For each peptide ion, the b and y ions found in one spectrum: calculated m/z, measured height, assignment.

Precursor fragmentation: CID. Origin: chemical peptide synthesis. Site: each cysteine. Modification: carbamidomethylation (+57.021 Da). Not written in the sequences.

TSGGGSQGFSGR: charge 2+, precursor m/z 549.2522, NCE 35
175.119  20 (y1)
189.087  96 (b2)
232.140  95 (y2)
246.108  15 (b3)
303.130  34 (b4)
319.172  434 (y3)
326.164  14 (y6(2+))
360.151  31 (b5)
369.680  29 (y7(2+))
398.191  26 (y8(2+))
426.702  31 (y9(2+))
447.183  56 (b6)
455.212  1000 (y10(2+))
466.241  164 (y4)
498.728  291 (y11(2+))
523.262  797 (y5)
575.242  119 (b7)
632.263  27 (b8)
651.321  326 (y6)
738.353  220 (y7)
779.332  94 (b9)
795.374  195 (y8)
852.396  188 (y9)
866.364  41 (b10)
909.417  601 (y10)
923.385  12 (b11)
996.449  16 (y11)

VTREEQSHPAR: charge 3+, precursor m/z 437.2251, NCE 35
172.108  10 (y3(2+))
175.119  112 (y1)
179.116  16 (b3(2+))
201.123  33 (b2)
240.638  89 (y4(2+))
246.156  18 (y2)
284.154  41 (y5(2+))
308.158  64 (b5(2+))
343.209  1000 (y3)
348.183  66 (y6(2+))
357.224  64 (b3)
372.188  38 (b6(2+))
412.704  130 (y7(2+))
415.704  148 (b7(2+))
477.225  12 (y8(2+))
480.268  143 (y4)
484.233  234 (b8(2+))
486.267  74 (b4)
532.760  23 (b9(2+))
555.276  94 (y9(2+))
567.300  104 (y5)
568.278  67 (b10(2+))
605.800  161 (y10(2+))
615.310  155 (b5)
695.358  4 (y6)
743.368  112 (b6)
830.400  176 (b7)
967.459  3 (b8)
1135.549  4 (b10)

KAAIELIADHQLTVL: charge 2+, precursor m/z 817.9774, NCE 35
271.176  2 (b3)
332.218  5 (y3)
370.239  1 (b7(2+))
384.261  14 (b4)
405.758  4 (b8(2+))
413.227  2 (y7(2+))
445.302  4 (y4)
463.271  1 (b9(2+))
513.303  10 (b5)
561.830  1 (y10(2+))
573.361  7 (y5)
595.830  61 (b11(2+))
626.351  23 (y11(2+))
626.387  23 (b6)
652.372  111 (b12(2+))
682.893  2 (y12(2+))
702.896  397 (b13(2+))
710.420  20 (y6)
718.411  22 (y13(2+))
739.471  84 (b7)
752.430  1000 (b14(2+))
810.508  19 (b8)
825.446  4 (y7)
896.484  32 (y8)
925.535  30 (b9)
1009.568  18 (y9)
1062.594  15 (b10)
1122.652  13 (y10)
1190.653  18 (b11)
1251.694  12 (y11)
1303.737  29 (b12)
1364.778  2 (y12)
1404.785  7 (b13)
1435.816  5 (y13)
1503.853  2 (b14)
1506.853  6 (y14)

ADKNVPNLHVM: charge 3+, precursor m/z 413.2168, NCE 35
150.058  60 (y1)
158.087  2 (b3(2+))
187.071  48 (b2)
193.596  1 (y3(2+))
215.108  12 (b4(2+))
249.127  34 (y2)
264.642  112 (b5(2+))
307.160  7 (y5(2+))
313.169  94 (b6(2+))
315.166  20 (b3)
355.686  1000 (y6(2+))
370.190  83 (b7(2+))
386.186  67 (y3)
405.221  115 (y7(2+))
426.732  5 (b8(2+))
429.209  74 (b4)
462.242  27 (y8(2+))
495.262  56 (b9(2+))
499.270  190 (y4)
526.289  231 (y9(2+))
528.278  409 (b5)
544.796  101 (b10(2+))
583.803  161 (y10(2+))
613.313  197 (y5)
625.330  17 (b6)
710.365  248 (y6)
739.373  8 (b7)
809.434  1 (y7)
852.457  2 (b8)
923.477  3 (y8)

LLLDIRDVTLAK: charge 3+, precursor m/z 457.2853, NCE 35
147.113  4 (y1)
218.150  4 (y2)
227.175  111 (b2)
331.234  1 (y3)
340.259  10 (b3)
362.739  3 (b6(2+))
401.743  2 (y7(2+))
420.253  2 (b7(2+))
432.282  4 (y4)
469.787  1 (b8(2+))
515.798  51 (y9(2+))
520.311  1 (b9(2+))
531.350  4 (y5)
568.370  2 (b5)
572.340  1000 (y10(2+))
576.853  2 (b10(2+))
612.372  1 (b11(2+))
628.882  104 (y11(2+))
646.377  5 (y6)
839.499  1 (b7)
938.567  1 (b8)
1039.615  1 (b9)

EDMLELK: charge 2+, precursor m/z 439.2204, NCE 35
147.113  73 (y1)
245.077  12 (b2)
251.665  1 (y4(2+))
260.197  592 (y2)
317.186  69 (y5(2+))
376.117  8 (b3)
389.239  1000 (y3)
489.201  5 (b4)
502.324  233 (y4)
618.244  30 (b5)
633.364  62 (y5)
731.328  8 (b6)
748.391  4 (y6)